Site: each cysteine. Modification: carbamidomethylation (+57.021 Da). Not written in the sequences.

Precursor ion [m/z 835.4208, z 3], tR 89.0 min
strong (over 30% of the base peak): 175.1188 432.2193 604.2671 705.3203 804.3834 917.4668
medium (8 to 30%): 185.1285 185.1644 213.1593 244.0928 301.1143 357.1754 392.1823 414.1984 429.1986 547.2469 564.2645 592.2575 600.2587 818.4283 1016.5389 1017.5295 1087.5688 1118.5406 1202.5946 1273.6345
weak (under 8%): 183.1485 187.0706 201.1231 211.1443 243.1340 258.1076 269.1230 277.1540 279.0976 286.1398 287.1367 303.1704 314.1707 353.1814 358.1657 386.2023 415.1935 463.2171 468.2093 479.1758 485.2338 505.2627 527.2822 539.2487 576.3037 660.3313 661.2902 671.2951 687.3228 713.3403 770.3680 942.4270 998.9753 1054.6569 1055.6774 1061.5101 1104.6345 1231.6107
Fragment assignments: 175.1188 -> y1 | 432.2193 -> y4 | 547.2469 -> y5 | 604.2671 -> y6 | 705.3203 -> y7 | 804.3834 -> y8 | 917.4668 -> y9 | 1016.5389 -> y10 | 1087.5688 -> y11 | 1202.5946 -> y12 | 1273.6345 -> y13 | 185.1285 -> b2 | 314.1707 -> b3 | 429.1986 -> b4 | 592.2575 -> b5 | 818.4283 -> b7 | 1061.5101 -> b9 | 1118.5406 -> b10 | 1231.6107 -> b11 | 287.1367 -> y2-17 | 415.1935 -> y4-17 | 564.2645 -> a5 | 185.1644 -> int(VL-28) | 187.0706 -> int(AD) | 201.1231 -> int(VT) | 213.1593 -> int(VL) | 243.1340 -> int(LE) | 244.0928 -> int(DQ) | 258.1076 -> int(ADA) | 277.1540 -> int(YL) | 279.0976 -> int(DY) | 286.1398 -> int(DAV) | 301.1143 -> int(DQG) | 357.1754 -> int(IDQ) | 392.1823 -> int(DYL) | 414.1984 -> int(IDQG) | 505.2627 -> int(DYLI)
Best hit: ALEDYLIDQGLADAVLVTGDGAER (near certain, 99%)
Mods: none | Calculated mass: 2503.2442 Da | Share of listed intensity explained: 84% | Bonds covered: 18 of 23

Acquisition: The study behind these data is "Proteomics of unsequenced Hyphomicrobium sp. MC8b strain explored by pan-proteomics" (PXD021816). Origin (species): Hyphomicrobium sp. MC8b. Conditions of this sample: strain: MC8b; material: cells; medium: mineral minimal medium; time: exponential phase; genome: PRJEB40967. Digested with trypsin. Run on Q Exactive HF.